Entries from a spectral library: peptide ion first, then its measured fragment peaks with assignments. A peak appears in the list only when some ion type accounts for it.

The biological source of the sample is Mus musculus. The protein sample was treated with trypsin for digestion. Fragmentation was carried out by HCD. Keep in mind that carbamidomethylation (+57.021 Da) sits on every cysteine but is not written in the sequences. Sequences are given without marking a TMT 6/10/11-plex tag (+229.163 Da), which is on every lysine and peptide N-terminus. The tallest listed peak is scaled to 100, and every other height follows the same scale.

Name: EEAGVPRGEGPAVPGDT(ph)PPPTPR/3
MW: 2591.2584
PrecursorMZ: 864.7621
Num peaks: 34
112.087 5 imm(R-NH3)
155.082 3 internal GP
175.120 5 y1
230.171 18 cleaved tag
255.146 8 y2-NH3
270.109 2 internal PGD
272.173 9 y2
296.161 3 internal PPT
331.218 2 a1
359.214 10 b1
423.199 3 y7²⁺
460.261 2 a2
484.773 2 b7²⁺
488.257 9 b2
550.301 3 y5-NH3
559.294 5 b3
567.327 11 y5
577.805 9 b9²⁺
616.315 12 b4
647.354 2 y6-NH3
664.379 100 y6
687.388 6 a5
690.361 21 b12²⁺
715.384 21 b5
739.896 18 b13²⁺
740.398 31 b13²⁺+i
747.416 6 y7-H3PO4
816.935 6 b15²⁺
874.447 8 b16²⁺
915.968 17 b17-H3PO4²⁺
1016.516 10 y10-H3PO4
1194.593 6 b10-NH3
1450.788 5 a13
1478.778 3 b13
P(correct): 99%

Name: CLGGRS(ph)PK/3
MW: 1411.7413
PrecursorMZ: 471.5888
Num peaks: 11
112.088 17 imm(R-NH3)
230.171 100 cleaved tag
376.277 69 y1
387.219 46 b5²⁺
390.202 44 b1
421.730 59 b6-H3PO4²⁺
438.930 76 p-H3PO4³⁺
473.329 98 y2
560.306 46 b3
589.337 23 a4
617.330 17 b4
P(correct): 99%